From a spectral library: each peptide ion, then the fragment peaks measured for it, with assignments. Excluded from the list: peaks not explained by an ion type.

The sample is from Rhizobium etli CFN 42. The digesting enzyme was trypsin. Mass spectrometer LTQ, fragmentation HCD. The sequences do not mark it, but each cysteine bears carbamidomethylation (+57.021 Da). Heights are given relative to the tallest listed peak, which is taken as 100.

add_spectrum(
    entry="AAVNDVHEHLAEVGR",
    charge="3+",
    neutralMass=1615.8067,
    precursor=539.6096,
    mz_array=[688.340,737.875,524.271,115.087,573.805,531.291,143.082,781.432,631.320,910.478,110.072,175.119,644.375,1047.534,143.118,679.829,329.146,492.252,460.252,331.209,230.078,773.394,232.141,242.150,214.119,267.109,515.933,466.207,459.232,764.883,729.364,679.337,171.113],
    intensity_array=[100,57,41,31,30,30,28,28,26,23,21,18,18,17,17,16,13,12,12,12,11,11,9,8,8,7,6,6,6,6,5,5,5],
    assignment=["y12 2+","y13 2+","y9 2+","a2","y10 2+","y5","b2","y7","y11 2+","y8","imm(H)","y1","y6","y9","int. AV-CO","y12-NH3 2+","int. VND","y13 3+","y4","y3","int. ND","y14 2+","y2","b3","int. VN","int. HE","y14 3+","int. NDVH","y12 3+","y14-NH3 2+","y13-NH3 2+","y12-H2O 2+","int. AV"]
)
Confidence: confident, 99%